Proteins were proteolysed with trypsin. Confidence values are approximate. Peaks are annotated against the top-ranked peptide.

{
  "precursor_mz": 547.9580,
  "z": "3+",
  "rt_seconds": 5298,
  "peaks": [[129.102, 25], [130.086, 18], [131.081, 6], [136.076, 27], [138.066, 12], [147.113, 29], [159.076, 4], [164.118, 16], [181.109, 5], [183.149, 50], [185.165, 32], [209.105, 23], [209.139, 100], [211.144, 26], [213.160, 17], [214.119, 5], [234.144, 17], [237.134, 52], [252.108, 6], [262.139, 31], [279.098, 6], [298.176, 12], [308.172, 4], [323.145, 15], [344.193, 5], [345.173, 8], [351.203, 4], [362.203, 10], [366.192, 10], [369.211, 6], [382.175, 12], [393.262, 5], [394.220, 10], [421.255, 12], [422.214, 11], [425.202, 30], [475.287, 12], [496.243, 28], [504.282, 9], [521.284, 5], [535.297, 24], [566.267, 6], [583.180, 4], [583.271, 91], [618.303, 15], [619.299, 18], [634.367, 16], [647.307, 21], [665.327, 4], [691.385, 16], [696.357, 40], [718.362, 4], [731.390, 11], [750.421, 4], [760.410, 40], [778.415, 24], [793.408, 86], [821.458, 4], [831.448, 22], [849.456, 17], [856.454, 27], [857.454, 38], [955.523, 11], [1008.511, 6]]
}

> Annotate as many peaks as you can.
ion	m/z
y1	147.113
y2	262.139
y3	425.202
y4	496.243
y5	583.271
y6	696.357
y7	793.408
b2	213.160
b4	421.255
b5	535.297
b6	634.367
b7	691.385
b8	778.415
b9	849.456
y1-H2O	129.102
y1-NH3	130.086
b8-H2O	760.410
b9-H2O	831.448
a2	185.165
a4	393.262
a8	750.421
a9	821.458
SA-CO internal	131.081
SA internal	159.076
AH-CO internal	181.109
PL-CO internal	183.149
AH internal	209.105
PL internal	211.144
NV internal	214.119
HN internal	252.108
YD internal	279.098
PLS internal	298.176
VAH internal	308.172
AHN internal	323.145
SAPL internal	369.211
VAHN internal	422.214
PLSAYD internal	647.307
imm. Y	136.076

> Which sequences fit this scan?
IVAHNVGSAPLSAYDK (prob. 99%)

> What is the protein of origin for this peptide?
Cytotoxicity-associated immunodominant antigen (cagA, Q9ZLT1, Helicobacter pylori), residues 1084 to 1099.

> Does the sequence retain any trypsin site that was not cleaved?
Zero missed sites.